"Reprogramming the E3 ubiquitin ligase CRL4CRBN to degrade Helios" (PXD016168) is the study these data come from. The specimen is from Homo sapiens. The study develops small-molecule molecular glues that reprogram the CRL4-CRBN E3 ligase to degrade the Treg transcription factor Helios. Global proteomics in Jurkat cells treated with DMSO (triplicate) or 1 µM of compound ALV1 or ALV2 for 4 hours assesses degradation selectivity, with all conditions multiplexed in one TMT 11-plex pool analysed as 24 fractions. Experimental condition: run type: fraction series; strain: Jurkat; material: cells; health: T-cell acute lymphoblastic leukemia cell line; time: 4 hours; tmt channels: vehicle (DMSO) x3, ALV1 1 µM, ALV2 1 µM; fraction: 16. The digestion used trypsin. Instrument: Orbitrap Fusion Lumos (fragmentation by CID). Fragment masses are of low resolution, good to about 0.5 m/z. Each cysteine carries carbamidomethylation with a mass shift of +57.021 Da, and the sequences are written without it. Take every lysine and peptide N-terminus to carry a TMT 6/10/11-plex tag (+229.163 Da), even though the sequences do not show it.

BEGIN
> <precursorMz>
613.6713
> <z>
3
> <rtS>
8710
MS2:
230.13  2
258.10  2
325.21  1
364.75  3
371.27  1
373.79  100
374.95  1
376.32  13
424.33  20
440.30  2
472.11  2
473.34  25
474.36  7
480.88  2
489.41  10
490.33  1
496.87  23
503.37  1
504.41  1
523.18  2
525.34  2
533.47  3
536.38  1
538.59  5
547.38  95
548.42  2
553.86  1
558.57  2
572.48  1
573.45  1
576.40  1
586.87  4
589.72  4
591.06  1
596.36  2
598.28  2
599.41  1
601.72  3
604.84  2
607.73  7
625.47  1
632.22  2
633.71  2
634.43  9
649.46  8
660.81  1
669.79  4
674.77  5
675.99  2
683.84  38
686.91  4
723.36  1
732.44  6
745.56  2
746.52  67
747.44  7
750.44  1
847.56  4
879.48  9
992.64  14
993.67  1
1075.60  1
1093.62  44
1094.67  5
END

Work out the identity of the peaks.
376.32 y1; 489.41 y2; 649.46 y3; 746.52 y4; 373.79 y4^2; 847.56 y5; 424.33 y5^2; 879.48 b5; 992.64 b6; 496.87 b6^2; 1093.62 b7; 547.38 b7^2; 586.87 b8-H2O^2; 607.73 precursor-H2O^3; 490.33 y2 M+1; 747.44 y4 M+1; 993.67 b6 M+1; 1094.67 b7 M+1

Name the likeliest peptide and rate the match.
LDYEEITPCLK, firm

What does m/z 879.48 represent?
The peak at m/z 879.48 is the ion b5, which here means the first 5 residues (LDYEE), charge 1+.

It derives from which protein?
TBC1 domain family member 1 (TBC1D1, Q86TI0), residues 758 to 768.

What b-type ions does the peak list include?
b5, b6 and b7.